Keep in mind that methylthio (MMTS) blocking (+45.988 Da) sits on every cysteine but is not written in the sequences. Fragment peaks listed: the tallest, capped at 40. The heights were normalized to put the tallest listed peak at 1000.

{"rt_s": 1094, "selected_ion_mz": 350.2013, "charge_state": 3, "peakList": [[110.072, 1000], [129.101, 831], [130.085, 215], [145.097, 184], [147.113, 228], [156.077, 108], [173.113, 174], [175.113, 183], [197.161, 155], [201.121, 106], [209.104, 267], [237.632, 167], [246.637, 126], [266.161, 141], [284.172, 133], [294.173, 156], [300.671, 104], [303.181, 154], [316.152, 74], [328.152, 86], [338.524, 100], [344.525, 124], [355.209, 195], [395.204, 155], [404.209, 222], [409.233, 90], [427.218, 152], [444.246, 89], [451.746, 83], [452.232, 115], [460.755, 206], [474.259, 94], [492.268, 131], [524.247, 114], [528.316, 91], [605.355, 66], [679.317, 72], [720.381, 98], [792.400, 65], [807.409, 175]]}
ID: KLSDLHAHK - confident, 99%
Modifications: none; Elemental formula: C46H77N15O13; Calculated mass: 1047.5825 Da; Error: -0.4 ppm; Bond coverage: 8 of 8; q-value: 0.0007; Precursor neutral mass: 1047.582 Da; Order not shown by the fragments: none
Explained peaks: imm. H (110.072) | y1-H2O (129.101) | y1-NH3 (130.085) | y1 (147.113) | internal HA (209.104) | y4++ (246.637) | y2-H2O (266.161) | y2 (284.172) | y5++ (303.181) | internal LSD (316.152) | precursor-NH3+++ (344.525) | y3 (355.209) | y7-H2O++ (395.204) | y7++ (404.209) | b4-NH3 (427.218) | b4 (444.246) | b8++ (451.746) | y8++ (460.755) | y4-H2O (474.259) | y4 (492.268) | y5 (605.355) | y6 (720.381) | y7 (807.409)

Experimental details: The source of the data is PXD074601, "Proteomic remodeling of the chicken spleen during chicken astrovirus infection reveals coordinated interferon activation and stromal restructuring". The analysed material came from Gallus gallus. The study asks how chicken astrovirus infection, linked to white chick syndrome, changes the spleen proteome. Twenty-one-day-old specific-pathogen-free White Leghorn chickens were orally infected with the virus or given PBS, and spleens taken 4 days later were compared by label-free quantitative proteomics and integrated with earlier RNA-seq data. Experimental condition: strain: specific-pathogen-free White Leghorn; material: spleen; time: 4 days post-infection. enzyme=trypsin. Run on Q Exactive.